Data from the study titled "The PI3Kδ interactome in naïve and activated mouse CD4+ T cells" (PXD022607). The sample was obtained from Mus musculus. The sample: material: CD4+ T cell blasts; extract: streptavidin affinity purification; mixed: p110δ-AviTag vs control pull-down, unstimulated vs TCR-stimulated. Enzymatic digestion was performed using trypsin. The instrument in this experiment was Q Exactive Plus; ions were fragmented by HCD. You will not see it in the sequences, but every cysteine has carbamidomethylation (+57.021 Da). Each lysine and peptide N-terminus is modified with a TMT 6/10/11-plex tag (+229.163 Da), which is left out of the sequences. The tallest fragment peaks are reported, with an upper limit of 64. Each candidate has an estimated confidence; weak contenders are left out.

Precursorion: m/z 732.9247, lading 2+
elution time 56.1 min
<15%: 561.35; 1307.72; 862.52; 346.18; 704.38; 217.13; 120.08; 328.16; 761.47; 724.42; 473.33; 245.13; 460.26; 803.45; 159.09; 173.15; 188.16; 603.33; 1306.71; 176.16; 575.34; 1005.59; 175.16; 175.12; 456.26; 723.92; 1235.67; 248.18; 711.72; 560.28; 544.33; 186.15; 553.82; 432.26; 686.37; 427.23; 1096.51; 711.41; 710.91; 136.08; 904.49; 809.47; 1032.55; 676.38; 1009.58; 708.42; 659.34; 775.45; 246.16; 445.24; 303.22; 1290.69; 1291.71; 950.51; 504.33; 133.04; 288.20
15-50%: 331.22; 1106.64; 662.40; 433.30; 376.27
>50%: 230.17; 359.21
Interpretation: EPFTVTQGK
P(correct): 99%
Mods: only the fixed ones
Mass error: -2.8 ppm
Matched intensity: 78%
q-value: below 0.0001
From protein: Protein DEK (Dek, Q7TNV0)
Protein's organism: Mus musculus
Precursor neutral mass: 1463.835 Da
Order not shown by the fragments: none
Fragment assignments: intact tag 230.17, b1 359.21, a1 331.22, y8 1106.64, y4 662.40, y2 433.30, y1 376.27, y3 561.35, y6 862.52, PFT internal 346.18, b4 704.38, PF-CO internal 217.13, F immonium 120.08, PFT-H2O internal 328.16, y5 761.47, precursor-NH3²⁺ 724.42, PF internal 245.13, b5 803.45, b3 603.33, a3 575.34, b2 456.26, precursor-H2O²⁺ 723.92, y3-NH3 544.33, y8²⁺ 553.82, b4-H2O 686.37, b6 904.49, b7 1032.55, a4 676.38, y7 1009.58, a5 775.45, PFTV internal 445.24